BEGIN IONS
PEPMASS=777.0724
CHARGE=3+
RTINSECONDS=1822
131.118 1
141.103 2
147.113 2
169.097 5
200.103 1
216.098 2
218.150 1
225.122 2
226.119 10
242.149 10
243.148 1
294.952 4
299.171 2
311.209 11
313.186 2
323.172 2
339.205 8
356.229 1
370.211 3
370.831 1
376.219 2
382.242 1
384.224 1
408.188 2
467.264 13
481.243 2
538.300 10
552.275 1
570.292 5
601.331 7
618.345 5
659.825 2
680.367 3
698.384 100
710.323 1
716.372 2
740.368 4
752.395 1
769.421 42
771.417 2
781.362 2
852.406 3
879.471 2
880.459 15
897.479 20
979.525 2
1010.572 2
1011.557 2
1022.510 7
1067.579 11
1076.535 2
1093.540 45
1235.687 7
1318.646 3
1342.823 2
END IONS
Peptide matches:
* LQAATHQGSGAAPAGIQAPPQSAAK with an M+1 precursor (90%)
Chemical formula: C99H162N32O33
Calculated monoisotopic mass: 2327.1982 Da
Explained intensity: 89%
Taxon: Homo sapiens
Neutral mass: 2328.195 Da (M+1 peak)
Residues whose order the peaks leave open: L1-Q2, T5-A11, P13-A14, P20-Q21, S22-A23
Ion assignments: y7 (698.384), b12 (1093.540), y8 (769.421), y9 (897.479), y9-NH3 (880.459), b5-H2O (467.264), y11 (1067.579), b2 (242.149), internal PQ (226.119), internal PAGIQA (538.300), internal PAGI (339.205), y6 (601.331), b11 (1022.510), y13 (1235.687), y13²⁺ (618.345), internal AP (169.097), b15 (1318.646), internal AGIQ (370.211), y7-H2O (680.367), y9-H2O (879.471), b15²⁺ (659.825), internal AP-CO (141.103), y10 (1010.572), y4 (376.219), b3 (313.186), internal GIQ (299.171), internal QS (216.098), y1 (147.113), internal PPQSA (481.243), b2-NH3 (225.122), b16²⁺ (716.372), internal PPQ (323.172), internal QA (200.103), internal PPQSAA (552.275), a4 (356.229), y8-NH3 (752.395), b4 (384.224), y2 (218.150)

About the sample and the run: Sample source (organism): Homo sapiens. Precursors were fragmented using HCD.